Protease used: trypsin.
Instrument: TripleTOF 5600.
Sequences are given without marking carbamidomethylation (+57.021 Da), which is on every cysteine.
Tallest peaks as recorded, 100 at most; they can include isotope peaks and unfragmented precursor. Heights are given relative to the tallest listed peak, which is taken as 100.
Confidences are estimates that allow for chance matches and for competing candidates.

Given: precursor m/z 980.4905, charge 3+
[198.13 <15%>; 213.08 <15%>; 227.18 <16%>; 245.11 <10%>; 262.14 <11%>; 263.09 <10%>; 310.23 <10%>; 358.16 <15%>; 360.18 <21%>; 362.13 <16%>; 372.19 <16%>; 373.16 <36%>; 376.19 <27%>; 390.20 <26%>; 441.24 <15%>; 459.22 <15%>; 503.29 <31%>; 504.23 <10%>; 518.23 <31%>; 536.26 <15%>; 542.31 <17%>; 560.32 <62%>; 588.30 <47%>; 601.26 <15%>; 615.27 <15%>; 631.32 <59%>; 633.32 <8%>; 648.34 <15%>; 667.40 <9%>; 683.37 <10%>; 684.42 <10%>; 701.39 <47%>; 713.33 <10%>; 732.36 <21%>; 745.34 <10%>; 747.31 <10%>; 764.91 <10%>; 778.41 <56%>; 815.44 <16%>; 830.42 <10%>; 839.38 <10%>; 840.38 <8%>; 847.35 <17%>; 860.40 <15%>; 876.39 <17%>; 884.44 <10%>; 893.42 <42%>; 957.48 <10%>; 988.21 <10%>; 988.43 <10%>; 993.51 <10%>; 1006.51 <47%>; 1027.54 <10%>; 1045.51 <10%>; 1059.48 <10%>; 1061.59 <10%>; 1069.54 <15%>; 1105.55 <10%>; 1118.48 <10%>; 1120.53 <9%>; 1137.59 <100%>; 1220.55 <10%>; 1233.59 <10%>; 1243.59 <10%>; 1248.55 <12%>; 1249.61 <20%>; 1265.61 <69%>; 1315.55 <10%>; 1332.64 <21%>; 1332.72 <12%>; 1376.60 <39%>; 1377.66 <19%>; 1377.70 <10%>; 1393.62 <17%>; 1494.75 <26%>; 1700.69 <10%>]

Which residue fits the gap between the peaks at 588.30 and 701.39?
gap=113.09; residue=leucine or isoleucine (L/I); residue mass=113.08

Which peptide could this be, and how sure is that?
- LLTMEINPDYAAITQQMLDFAGLQDK (almost certain, 99%)

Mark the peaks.
b2 227.18
y2-NH3 245.11
y2 262.14
y3-H2O 372.19
int LDF 376.19
y3 390.20
y4 503.29
b5 588.30
y11++ 633.32
b6-H2O 683.37
b6 701.39
y7 778.41
b7 815.44
y8 893.42
y9 1006.51
y10-NH3 1120.53
b11-H2O 1243.59
y11 1265.61
b12 1332.64
y13 1494.75